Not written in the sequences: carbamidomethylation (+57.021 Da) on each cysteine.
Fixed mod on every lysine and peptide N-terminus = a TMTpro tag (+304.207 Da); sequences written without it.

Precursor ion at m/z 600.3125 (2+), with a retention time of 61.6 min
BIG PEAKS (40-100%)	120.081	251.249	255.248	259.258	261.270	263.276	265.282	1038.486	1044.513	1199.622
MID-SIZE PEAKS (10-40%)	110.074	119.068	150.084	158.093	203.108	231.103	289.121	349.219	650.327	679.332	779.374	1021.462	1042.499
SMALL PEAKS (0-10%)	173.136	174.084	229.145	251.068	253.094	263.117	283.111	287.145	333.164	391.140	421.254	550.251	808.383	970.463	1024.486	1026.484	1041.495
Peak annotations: {"421.254": "y3", "679.332": "y5", "808.383": "y6", "650.327": "b3", "779.374": "b4", "158.093": "y1-17", "1199.622": "precursor", "120.081": "Imm-F"}
Leading candidate: SEEEFVR 0.90
PTMs: only the fixed ones
Calculated monoisotopic mass: 1198.6155 Da
Precursor error: -4.2 ppm
Intensity explained: 20%
Bond coverage: 4 of 6
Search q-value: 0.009
Protein's organism: Cricetulus griseus
Neutral mass: 1198.610 Da
Residues the ladder does not order: F5-R7

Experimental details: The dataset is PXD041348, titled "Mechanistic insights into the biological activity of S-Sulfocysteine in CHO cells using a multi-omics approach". The sample was taken from Cricetulus griseus. The study examines how S-sulfocysteine, a cysteine derivative used in feeds, is taken up and metabolized by antibody-producing CHO-K1 GS cells during a fed-batch process. Cells fed cysteine or S-sulfocysteine were sampled over culture days for metabolomics and TMT-based proteomics. These runs are high-pH fractions of one TMT-multiplexed day-10 proteome sample. The sample: run type: fraction series; strain: CHO-K1 GS; material: cells; extract: tryptic peptides, high pH reversed-phase fraction; fraction: fraction 1. Digestion protease: trypsin. Spectrometer: timsTOF Pro.